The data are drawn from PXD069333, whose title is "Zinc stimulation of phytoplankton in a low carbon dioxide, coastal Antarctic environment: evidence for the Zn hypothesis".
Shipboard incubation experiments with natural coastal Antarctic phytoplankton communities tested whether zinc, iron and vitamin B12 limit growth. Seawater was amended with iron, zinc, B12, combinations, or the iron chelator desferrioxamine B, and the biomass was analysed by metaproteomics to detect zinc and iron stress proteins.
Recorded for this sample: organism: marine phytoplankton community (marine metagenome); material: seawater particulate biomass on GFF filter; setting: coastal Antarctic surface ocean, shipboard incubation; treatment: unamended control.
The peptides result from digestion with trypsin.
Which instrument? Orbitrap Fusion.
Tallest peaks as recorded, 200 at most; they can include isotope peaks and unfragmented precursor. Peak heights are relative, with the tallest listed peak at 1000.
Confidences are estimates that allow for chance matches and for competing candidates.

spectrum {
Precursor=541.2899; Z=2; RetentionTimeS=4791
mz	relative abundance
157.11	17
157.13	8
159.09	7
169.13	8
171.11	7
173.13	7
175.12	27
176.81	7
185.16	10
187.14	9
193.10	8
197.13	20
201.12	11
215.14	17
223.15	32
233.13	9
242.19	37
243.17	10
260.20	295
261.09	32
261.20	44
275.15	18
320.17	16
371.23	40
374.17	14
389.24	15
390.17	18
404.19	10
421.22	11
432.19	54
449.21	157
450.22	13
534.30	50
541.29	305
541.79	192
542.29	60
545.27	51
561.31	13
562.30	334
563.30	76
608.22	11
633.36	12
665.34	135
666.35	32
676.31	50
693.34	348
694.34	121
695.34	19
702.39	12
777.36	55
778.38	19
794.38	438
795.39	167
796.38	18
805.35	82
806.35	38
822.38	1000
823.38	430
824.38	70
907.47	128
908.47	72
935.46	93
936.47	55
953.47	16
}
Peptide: RYEIMEIK (prob. 99%)
PTMs: none; Error: +1.4 ppm; Share of listed intensity explained: 92%; Cleavages seen: 6 of 7; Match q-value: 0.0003; Observed mass: 1080.565 Da
Explained peaks: [(242.19, "y2-H2O"), (243.17, "y2-NH3"), (260.20, "y2"), (261.09, "internal ME"), (261.20, "y2 M+1"), (320.17, "b2"), (371.23, "y3-H2O"), (374.17, "internal EIM"), (389.24, "y3"), (421.22, "a3"), (432.19, "b3-NH3"), (449.21, "b3"), (450.22, "b3 M+1"), (534.30, "a4"), (541.29, "precursor^2"), (541.79, "precursor^2 M+1"), (542.29, "precursor^2 M+2"), (545.27, "b4-NH3"), (562.30, "b4"), (563.30, "b4 M+1"), (633.36, "y5"), (665.34, "a5"), (666.35, "a5 M+1"), (676.31, "b5-NH3"), (693.34, "b5"), (694.34, "b5 M+1"), (695.34, "b5 M+2"), (794.38, "a6"), (795.39, "a6 M+1"), (805.35, "b6-NH3"), (806.35, "b6-NH3 M+1"), (822.38, "b6"), (823.38, "b6 M+1"), (907.47, "y7-H2O"), (908.47, "y7-H2O M+1"), (935.46, "b7"), (936.47, "b7 M+1")]